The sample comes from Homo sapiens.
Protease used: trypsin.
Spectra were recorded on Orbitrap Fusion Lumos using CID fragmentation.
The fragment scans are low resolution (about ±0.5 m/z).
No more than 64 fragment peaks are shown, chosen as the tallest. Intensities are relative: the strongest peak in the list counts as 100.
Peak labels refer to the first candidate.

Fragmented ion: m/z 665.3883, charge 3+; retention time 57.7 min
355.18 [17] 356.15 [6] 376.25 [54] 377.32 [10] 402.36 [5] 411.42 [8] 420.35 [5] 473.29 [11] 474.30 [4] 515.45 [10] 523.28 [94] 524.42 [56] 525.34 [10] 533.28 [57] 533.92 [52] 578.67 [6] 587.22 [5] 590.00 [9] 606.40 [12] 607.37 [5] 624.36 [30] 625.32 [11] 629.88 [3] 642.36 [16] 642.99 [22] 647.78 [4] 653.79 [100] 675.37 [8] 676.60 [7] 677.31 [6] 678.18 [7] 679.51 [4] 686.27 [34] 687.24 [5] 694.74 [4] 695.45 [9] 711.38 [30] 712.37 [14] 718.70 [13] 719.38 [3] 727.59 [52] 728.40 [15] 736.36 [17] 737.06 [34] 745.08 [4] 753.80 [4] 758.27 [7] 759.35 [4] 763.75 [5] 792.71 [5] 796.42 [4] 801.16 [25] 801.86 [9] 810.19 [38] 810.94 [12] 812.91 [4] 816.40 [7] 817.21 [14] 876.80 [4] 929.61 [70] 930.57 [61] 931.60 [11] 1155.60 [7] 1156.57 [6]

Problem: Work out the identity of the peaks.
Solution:
  376.25 y1 +K(tmt)
  523.28 y2 +F
  624.36 y3 +T
  711.38 y4 +S
  420.35 y5 2+ +Q
  533.28 y7 2+ +PE
  590.00 y8 2+ +I
  816.40 b7
  929.61 b8 +I
  1155.60 b10 +PE
  642.36 b11 2+ +Q
  686.27 b12 2+ +S
  736.36 b13 2+ +T
  810.19 b14 2+ +F
  810.94 y12-H2O 2+
  727.59 b13-H2O 2+
  801.16 b14-H2O 2+
  675.37 a6
  606.40 b5 or y3-H2O
  377.32 y1 iso1
  625.32 y3 iso1
  712.37 y4 iso1
  1156.57 b10 iso1

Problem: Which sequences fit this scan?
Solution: LELLHPIIPEQSTFK(tmt)
Certainty: near certain, 99%

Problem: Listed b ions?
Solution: b7, b8, b10, b11, b12, b13 and b14.

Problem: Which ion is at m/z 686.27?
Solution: The peak at m/z 686.27 is the ion b12 2+, which here means the first 12 residues (LELLHPIIPEQS), charge 2+.

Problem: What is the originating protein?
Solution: Protein SGT1 homolog (SUGT1, Q9Y2Z0), residues 222 to 236.